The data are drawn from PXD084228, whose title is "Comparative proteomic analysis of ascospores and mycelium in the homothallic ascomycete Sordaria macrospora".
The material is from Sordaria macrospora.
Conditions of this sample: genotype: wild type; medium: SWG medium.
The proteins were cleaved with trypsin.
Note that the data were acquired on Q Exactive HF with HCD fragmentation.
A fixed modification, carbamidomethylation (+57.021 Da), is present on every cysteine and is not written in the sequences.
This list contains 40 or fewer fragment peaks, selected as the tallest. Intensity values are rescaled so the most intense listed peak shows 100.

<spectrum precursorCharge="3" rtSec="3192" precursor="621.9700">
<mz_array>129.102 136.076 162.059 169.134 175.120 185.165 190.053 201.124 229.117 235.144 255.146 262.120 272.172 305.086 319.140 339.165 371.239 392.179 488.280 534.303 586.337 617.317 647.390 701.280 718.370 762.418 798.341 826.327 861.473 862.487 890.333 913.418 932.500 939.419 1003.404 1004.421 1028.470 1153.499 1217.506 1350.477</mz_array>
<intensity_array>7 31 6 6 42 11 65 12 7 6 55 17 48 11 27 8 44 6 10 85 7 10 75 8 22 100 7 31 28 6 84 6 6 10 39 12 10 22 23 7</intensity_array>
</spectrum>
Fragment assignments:
175.120,y1 +R
272.172,y2 +P
371.239,y3 +V
534.303,y4 +Y
647.390,y5 +L
762.418,y6 +D
861.473,y7 +V
190.053,b1 +[Acetyl]-M[Oxidation]
890.333,b7
1003.404,b8 +I
1217.506,b10 +VD
255.146,y2-NH3
826.327,b7-CH4SO
939.419,b8-CH4SO
162.059,a1
201.124,internal DL-CO
229.117,internal DL
392.179,internal DLY
136.076,Y immonium
Putative IDs: {"[Acetyl]-M[Oxidation]ENDRGEIVDLYVPR": "high"}
Mods: acetylation on the N-terminus and oxidation on M1 | Formula: C79H126N22O28S | Calculated mass: 1862.8833 Da | Precursor error: +2.6 ppm | Share of listed intensity explained: 78% | Cleavages seen: 9 of 14 | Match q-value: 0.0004 | Protein match: 40S ribosomal protein S21 (SMACR_04909, A0A8S8ZQD3) | Species: Sordaria macrospora | Observed mass: 1862.888 Da | Order not fixed by the main ion series: E2-E7